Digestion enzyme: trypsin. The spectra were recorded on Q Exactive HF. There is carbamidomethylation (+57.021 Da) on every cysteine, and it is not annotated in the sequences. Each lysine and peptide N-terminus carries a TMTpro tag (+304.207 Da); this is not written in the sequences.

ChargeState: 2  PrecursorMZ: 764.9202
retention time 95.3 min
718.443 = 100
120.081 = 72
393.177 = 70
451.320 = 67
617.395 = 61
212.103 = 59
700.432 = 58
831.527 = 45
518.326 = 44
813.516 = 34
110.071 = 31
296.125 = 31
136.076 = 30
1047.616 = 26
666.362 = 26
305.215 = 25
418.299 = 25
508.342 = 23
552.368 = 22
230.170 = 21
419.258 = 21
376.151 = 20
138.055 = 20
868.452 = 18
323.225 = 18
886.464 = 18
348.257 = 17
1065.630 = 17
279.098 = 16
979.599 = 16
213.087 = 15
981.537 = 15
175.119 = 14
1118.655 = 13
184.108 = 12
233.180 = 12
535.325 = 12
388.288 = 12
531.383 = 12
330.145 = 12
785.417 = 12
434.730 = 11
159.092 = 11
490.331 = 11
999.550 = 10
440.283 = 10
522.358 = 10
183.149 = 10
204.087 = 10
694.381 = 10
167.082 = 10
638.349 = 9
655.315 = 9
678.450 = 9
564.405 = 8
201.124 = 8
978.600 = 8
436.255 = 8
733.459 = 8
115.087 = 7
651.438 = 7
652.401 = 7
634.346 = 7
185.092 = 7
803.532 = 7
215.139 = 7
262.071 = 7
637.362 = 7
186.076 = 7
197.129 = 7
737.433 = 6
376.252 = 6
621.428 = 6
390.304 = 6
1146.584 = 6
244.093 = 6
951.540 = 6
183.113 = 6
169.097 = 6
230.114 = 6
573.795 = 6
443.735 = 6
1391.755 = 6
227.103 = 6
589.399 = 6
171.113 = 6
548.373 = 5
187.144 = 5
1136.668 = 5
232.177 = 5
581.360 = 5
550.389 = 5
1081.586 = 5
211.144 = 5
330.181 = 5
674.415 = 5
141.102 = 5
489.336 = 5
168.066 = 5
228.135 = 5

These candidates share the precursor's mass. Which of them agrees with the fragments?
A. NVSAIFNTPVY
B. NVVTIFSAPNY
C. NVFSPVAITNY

Answer: B

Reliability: very high, 99%
Ion assignments:
120.08  F immonium
136.08  Y immonium
141.10  internal AP-CO
169.10  internal AP
183.11  internal VT-H2O
184.11  internal PN-CO
187.14  internal TI-CO
197.13  internal TI-H2O
201.12  internal VT
212.10  internal PN
215.14  internal TI
279.10  y2-NH3
296.13  y2
305.22  intact tag
376.15  y3-NH3
393.18  y3
419.26  b1
490.33  a2
518.33  b2
589.40  a3
617.40  b3
700.43  b4-H2O
718.44  b4
803.53  a5
813.52  b5-H2O
831.53  b5
978.60  b6
1047.62  b7-H2O
1065.63  b7
1118.66  b8-H2O
1136.67  b8